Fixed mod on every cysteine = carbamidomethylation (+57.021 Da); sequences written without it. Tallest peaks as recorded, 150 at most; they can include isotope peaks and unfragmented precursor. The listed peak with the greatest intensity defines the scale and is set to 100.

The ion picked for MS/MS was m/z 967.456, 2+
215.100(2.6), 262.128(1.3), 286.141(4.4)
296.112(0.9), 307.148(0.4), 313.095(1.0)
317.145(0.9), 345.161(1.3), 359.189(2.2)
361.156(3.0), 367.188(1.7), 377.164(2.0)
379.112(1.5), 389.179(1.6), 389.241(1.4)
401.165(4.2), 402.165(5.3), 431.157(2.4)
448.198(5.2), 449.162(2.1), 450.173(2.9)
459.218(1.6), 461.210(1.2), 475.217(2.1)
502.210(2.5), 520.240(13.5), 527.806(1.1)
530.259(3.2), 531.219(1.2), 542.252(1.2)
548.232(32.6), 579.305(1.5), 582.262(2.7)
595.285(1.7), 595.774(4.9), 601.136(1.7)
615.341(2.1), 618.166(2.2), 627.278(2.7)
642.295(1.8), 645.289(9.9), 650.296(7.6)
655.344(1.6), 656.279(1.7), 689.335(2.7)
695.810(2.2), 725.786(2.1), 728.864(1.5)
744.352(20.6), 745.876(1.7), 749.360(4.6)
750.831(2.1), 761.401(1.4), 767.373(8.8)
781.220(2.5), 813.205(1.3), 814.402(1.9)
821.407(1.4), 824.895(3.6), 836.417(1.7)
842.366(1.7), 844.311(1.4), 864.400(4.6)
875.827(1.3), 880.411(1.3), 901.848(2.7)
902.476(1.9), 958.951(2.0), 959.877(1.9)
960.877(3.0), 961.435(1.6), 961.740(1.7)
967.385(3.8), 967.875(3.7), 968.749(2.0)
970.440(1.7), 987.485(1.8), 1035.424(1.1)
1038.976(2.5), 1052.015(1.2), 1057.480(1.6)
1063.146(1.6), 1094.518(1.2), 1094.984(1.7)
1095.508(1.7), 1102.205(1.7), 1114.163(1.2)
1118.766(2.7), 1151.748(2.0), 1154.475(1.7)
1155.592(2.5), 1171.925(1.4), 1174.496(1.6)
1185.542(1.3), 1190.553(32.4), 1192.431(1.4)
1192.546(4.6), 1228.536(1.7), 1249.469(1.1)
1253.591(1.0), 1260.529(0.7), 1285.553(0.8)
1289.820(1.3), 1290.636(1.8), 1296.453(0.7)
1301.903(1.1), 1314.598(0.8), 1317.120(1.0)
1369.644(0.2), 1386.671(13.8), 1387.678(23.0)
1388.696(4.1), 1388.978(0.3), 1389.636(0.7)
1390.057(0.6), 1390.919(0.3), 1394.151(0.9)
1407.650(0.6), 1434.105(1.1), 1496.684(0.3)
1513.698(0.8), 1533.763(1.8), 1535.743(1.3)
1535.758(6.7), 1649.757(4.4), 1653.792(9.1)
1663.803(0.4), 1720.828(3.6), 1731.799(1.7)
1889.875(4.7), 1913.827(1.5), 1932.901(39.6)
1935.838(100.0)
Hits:
1. DVADFPVPTQDVTTADDK, 0.99
Elemental formula: C83H128N20O33
Share of listed intensity explained: 38%
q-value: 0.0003
Protein: RalBP1-associated Eps domain-containing protein 2 (Reps2, Q80XA6)
Order not fixed by the main ion series: D1-V2, P8-Q10, D16-K18
Labelled peaks: 377.164 [y3]; 448.198 [y4]; 650.296 [y6]; 749.360 [y7]; 864.400 [y8]; 1190.553 [y11]; 595.774 [y11²⁺]; 1386.671 [y13]; 1533.763 [y14]; 767.373 [y14²⁺]; 824.895 [y15²⁺]; 215.100 [b2]; 286.141 [b3]; 401.165 [b4]; 548.232 [b5]; 645.289 [b6]; 744.352 [b7]; 1185.542 [b11]; 1369.644 [y13-NH3]; 627.278 [b6-H2O]; 520.240 [a5]; 958.951 [precursor-NH3²⁺]; 1387.678 [y13 iso1]

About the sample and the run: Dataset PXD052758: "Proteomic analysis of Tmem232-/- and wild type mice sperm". The sample was prepared from Mus musculus. Sample details: material: sperm from caudal epididymis; time: 8 weeks old; multiplexed genotypes: Tmem232 knockout and wild type. Digestion: trypsin. MS instrument: timsTOF Pro. Where isotope peaks gave a fragment's charge, it was converted to its singly charged m/z.